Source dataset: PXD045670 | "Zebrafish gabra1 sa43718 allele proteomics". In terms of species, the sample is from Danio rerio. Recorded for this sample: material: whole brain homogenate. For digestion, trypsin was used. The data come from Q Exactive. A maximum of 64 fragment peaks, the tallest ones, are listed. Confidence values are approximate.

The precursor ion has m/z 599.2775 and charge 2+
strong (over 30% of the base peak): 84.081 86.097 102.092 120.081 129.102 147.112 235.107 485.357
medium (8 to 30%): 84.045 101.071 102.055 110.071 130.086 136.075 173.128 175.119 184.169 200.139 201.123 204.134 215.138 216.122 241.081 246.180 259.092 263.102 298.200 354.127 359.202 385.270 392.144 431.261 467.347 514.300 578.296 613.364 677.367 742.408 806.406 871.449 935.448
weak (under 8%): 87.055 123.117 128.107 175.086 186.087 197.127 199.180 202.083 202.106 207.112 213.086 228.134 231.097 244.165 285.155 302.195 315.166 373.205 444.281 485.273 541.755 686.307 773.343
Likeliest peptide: DFEEVM(ox)GQVK [0.99]
Mods: oxidation on M6 | Chemical formula: C51H80N12O19S | Theoretical neutral mass: 1196.5383 Da | Matched intensity: 47% | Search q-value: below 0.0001 | Protein match: Rhodopsin kinase grk7a (grk7a, Q49HM9) | Protein positions: 137-146 | Order not fixed by the main ion series: D1-F2, G7-Q8
Fragment annotation:
ion	m/z
y1	147.112
y2	246.180
y4	431.261
y5	578.296
y6	677.367
y7	806.406
y8	935.448
b2	263.102
b3	392.144
y1-H2O	129.102
y1-NH3	130.086
y5-CH4SO	514.300
y6-CH4SO	613.364
y7-CH4SO	742.408
y8-CH4SO	871.449
a2	235.107
internal GQV	285.155
Imm-E-H2O	84.045
Imm-K-NH3	84.081
Imm-Q	101.071
Imm-E	102.055
Imm-F	120.081